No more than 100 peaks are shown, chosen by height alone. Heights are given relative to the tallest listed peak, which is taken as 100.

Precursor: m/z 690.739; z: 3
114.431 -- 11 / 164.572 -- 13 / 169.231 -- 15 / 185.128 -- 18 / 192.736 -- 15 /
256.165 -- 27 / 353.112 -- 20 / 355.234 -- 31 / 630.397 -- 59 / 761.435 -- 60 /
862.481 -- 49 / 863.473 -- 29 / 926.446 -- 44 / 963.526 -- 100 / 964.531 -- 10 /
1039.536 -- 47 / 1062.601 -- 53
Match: LAAVIGVVGEVVTTMAITVAR
Reliability: 90%
PTMs: none
Chemical formula: C92H164N24O27S
Calculated mass: 2069.1918 Da
Source protein: Type II pantothenate kinase (coaW, Q99SC8)
Protein positions: 193-213
Species: Staphylococcus aureus
Order not fixed by the main ion series: L1-A2, I5-V11, A16-R21
Assignments:
ion	m/z
b2	185.128
b3	256.165
b4	355.234
y6	630.397
y7	761.435
y8	862.481
y9	963.526
y9+i	964.531
y10	1062.601

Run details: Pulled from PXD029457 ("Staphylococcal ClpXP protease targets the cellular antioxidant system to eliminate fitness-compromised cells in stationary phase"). Source organism: Staphylococcus aureus. The sample was digested using trypsin. Instrument of acquisition: Orbitrap Fusion Lumos.